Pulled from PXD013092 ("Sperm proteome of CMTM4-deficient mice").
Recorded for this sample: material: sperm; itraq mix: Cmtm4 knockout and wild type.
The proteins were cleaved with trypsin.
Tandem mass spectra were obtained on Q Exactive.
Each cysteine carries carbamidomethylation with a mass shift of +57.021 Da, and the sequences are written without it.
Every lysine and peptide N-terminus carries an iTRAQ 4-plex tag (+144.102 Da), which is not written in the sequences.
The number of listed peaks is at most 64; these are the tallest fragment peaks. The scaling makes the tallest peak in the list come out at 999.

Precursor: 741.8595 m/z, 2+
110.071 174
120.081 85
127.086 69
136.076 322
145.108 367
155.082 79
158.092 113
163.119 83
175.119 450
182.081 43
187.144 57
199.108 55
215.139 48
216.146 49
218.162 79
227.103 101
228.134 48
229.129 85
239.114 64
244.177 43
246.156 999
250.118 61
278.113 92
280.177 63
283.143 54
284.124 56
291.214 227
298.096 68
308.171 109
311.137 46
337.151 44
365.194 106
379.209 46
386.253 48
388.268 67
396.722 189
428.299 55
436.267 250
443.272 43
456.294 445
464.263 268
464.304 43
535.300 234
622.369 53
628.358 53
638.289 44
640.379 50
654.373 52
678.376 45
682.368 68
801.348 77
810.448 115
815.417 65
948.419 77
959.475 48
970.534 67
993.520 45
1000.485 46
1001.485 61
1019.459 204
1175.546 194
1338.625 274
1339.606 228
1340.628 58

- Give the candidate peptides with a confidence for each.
  YGVAFYNYDAR
ID confidence: 99%

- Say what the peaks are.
  imm. F (120.081), imm. Y (136.076), cleaved tag (145.108), y1-NH3 (158.092), y1 (175.119), internal GVA (228.134), y2-NH3 (229.129), y2 (246.156), internal YN-CO (250.118), internal YN (278.113), a1 (280.177), b1 (308.171), y5-NH3²⁺ (311.137), b2 (365.194), a3 (436.267), b3 (464.263), b4 (535.300), y5 (638.289), a5 (654.373), b5 (682.368), y6 (801.348), y7 (948.419), b7 (959.475), y8 (1019.459), y10 (1175.546)

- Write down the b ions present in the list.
  b1, b2, b3, b4, b5 and b7.